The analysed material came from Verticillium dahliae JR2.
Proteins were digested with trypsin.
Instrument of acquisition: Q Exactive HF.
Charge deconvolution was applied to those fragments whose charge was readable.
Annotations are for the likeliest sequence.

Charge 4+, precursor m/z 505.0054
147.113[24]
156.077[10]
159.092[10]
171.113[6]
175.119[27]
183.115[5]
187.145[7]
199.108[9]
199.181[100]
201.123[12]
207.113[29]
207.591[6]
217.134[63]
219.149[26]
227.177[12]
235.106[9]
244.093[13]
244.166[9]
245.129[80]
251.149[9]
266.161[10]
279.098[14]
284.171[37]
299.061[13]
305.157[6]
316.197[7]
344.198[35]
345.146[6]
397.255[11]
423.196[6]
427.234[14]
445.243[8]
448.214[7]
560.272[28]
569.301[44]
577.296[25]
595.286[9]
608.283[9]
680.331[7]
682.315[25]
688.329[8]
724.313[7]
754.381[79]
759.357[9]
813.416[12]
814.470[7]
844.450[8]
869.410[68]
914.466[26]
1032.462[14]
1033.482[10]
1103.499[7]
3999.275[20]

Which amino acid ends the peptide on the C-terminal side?
Lysine, symbol K.

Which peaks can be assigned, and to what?
* 147.11 = y1+ +K
* 284.17 = y2+ +H
* 397.26 = y3+ +I
* 569.30 = y5+ +GD
* 754.38 = y7+ +GQ
* 869.41 = y8+ +D
* 1032.46 = y9+ +Y
* 1103.50 = y10+ +A
* 724.31 = y13++ +TDQ
* 227.18 = b2+ +LI
* 266.16 = y2-H2O+
* 680.33 = y6-NH3+
* 199.18 = a2+
* 344.20 = internal-PFV
* 423.20 = internal-GDIH
* 445.24 = internal-PFVT
* 560.27 = internal-PFVTD
* 688.33 = internal-PFVTDQ

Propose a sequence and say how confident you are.
1. LIPFVTDQAYDGQGDIHK (99%)